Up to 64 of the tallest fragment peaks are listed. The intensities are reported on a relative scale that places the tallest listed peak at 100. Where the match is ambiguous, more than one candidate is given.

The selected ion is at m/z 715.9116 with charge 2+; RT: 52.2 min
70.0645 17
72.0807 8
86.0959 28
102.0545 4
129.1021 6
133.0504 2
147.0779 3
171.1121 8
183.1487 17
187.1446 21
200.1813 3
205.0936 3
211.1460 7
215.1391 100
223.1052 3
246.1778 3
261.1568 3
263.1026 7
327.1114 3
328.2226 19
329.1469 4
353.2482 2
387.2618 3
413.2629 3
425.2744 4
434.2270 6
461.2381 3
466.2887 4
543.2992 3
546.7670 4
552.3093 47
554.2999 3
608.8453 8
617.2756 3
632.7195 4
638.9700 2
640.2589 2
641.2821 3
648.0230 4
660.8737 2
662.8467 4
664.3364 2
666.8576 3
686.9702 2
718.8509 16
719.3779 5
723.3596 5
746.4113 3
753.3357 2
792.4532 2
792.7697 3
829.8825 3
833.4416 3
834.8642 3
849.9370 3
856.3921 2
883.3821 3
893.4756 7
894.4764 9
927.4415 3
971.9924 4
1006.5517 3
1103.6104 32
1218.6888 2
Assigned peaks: immonium P = 70.0645, immonium V = 72.0807, immonium L/I = 86.0959, immonium E = 102.0545, y1-H2O = 129.1021, internal IG = 171.1121, a2 = 187.1446, b2 = 215.1391, y2 = 246.1778, b3 = 328.2226, b4 = 425.2744, y10-H2O++ = 543.2992, y10++ = 552.3093, y11++ = 608.8453, y6 = 723.3596, y8 = 893.4756, y9 = 1006.5517, y10 = 1103.6104
Proposed sequence: TLIPIGIEQYGVK
P(correct): 0.99
Modified residues: none
Chemical formula: C67H111N15O19
Calculated mass: 1429.8181 Da
Matched intensity: 64%
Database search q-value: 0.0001
Protein: Aspartate carbamoyltransferase (pyrB, A0A7L9GK91)
Residues: 208-220
Neutral mass: 1429.809 Da
Order not fixed by the main ion series: T1-L2, G6-I7, E8-G11, V12-K13

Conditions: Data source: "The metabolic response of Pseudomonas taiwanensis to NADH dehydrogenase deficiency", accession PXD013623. Organism of origin: Pseudomonas taiwanensis. Experimental condition: strain: VLB120; material: cells. Digestion was done with trypsin. The experiment used 6550 iFunnel Q-TOF LC/MS as its mass spectrometer.